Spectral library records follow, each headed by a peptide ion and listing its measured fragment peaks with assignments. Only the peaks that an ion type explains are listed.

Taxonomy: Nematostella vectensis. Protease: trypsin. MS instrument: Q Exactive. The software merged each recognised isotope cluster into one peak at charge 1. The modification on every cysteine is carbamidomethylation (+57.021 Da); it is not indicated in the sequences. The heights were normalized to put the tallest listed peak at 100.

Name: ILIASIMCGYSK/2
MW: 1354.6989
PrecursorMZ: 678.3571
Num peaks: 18
129.102 34 y1-18
136.076 81 imm. Y
147.113 13 y1
157.134 16 int IA-28
159.077 29 int AS
185.128 13 int IA
199.180 92 a2
201.123 21 int SI
227.175 100 b2
234.145 13 y2
251.101 13 int YS
340.260 12 b3
454.229 14 y4
614.260 18 y5
745.301 35 y6
945.414 53 y8
1016.455 66 y9
1129.535 51 y10
Estimated confidence: 99%

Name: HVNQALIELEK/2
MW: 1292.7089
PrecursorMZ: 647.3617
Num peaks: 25
102.055 7 imm. E
110.072 43 imm. H
129.102 11 y1-18
130.086 10 y1-17
147.113 18 y1
209.140 45 a2
237.134 41 b2
243.134 4 int IE
258.145 12 y2-18
276.154 8 y2
314.148 4 int NQA
333.166 5 b3-18
389.238 8 y3
518.282 8 y4
550.271 5 b5
631.364 4 y5
663.357 12 b6
744.453 4 y6
776.447 8 b7
905.486 14 b8
1018.563 5 b9
1057.588 42 y9
1147.620 4 b10
1156.659 12 y10
1293.713 100 prec
Estimated confidence: 99%